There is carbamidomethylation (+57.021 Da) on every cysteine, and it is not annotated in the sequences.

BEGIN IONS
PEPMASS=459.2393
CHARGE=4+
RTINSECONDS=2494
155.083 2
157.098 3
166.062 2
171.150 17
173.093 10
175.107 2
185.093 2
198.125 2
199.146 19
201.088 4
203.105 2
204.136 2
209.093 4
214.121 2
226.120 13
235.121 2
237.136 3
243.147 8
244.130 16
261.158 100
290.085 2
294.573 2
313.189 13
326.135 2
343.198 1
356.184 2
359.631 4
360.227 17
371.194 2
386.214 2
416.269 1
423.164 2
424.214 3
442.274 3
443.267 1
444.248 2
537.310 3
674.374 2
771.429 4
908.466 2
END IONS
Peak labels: -
Top candidate: no peptide assigned

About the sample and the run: The material is from Bombyx mori. Sample details: material: whole animal; time: egg, freshly laid (white); stage: egg. The enzyme used for digestion was trypsin. Spectra were acquired by HCD fragmentation; the instrument was Orbitrap Exploris 480.